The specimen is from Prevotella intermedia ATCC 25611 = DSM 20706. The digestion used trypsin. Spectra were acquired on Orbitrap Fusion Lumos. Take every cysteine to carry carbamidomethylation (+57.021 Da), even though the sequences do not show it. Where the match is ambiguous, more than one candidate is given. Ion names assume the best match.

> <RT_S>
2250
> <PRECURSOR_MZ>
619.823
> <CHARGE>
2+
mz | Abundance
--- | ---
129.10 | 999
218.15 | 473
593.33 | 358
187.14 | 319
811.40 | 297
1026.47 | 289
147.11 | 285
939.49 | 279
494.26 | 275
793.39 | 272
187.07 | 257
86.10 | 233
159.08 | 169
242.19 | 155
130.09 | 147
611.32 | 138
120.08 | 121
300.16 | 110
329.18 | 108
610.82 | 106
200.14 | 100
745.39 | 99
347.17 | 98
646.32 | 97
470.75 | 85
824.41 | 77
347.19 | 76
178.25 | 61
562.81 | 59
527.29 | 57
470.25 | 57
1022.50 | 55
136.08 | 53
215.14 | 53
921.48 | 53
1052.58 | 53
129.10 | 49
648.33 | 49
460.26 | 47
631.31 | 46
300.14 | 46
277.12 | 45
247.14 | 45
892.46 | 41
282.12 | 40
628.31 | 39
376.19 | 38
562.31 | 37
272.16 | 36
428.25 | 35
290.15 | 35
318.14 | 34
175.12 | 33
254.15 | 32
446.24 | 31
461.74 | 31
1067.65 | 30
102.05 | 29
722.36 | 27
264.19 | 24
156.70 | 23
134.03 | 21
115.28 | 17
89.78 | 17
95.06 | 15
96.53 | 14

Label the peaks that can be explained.
| m/z | ion |
|---|---|
| 147.11 | y1 +K |
| 218.15 | y2 +A |
| 347.19 | y3 +E |
| 494.26 | y4 +F |
| 593.33 | y5 +V |
| 811.40 | y6 +W[Dioxidation] |
| 939.49 | y7 +K |
| 470.25 | y7 2+ |
| 1052.58 | y8 +L |
| 562.31 | y9 2+ +A |
| 187.07 | b2 +DA |
| 300.16 | b3 +L |
| 428.25 | b4 +K |
| 646.32 | b5 +W[Dioxidation] |
| 745.39 | b6 +V |
| 892.46 | b7 +F |
| 129.10 | y1-H2O |
| 130.09 | y1-NH3 |
| 200.14 | y2-H2O |
| 329.18 | y3-H2O |
| 793.39 | y6-H2O |
| 921.48 | y7-H2O |
| 461.74 | y7-NH3 2+ |
| 628.31 | b5-H2O |
| 159.08 | a2 |
| 272.16 | a3 |
| 610.82 | precursor-H2O 2+ |
| 611.32 | precursor-NH3 2+ |
| 242.19 | int. LK |
| 247.14 | int. VF |
| 277.12 | int. FE |
| 290.15 | int. W[Dioxidation]V-CO |
| 318.14 | int. W[Dioxidation]V |
| 347.17 | int. KW[Dioxidation] |
| 376.19 | int. VFE |
| 446.24 | int. KW[Dioxidation]V |
| 460.26 | int. LKW[Dioxidation] |
| 86.10 | L/I immonium |
| 102.05 | E immonium |
| 120.08 | F immonium |

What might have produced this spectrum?
DALKW[Dioxidation]VFEAK [90%]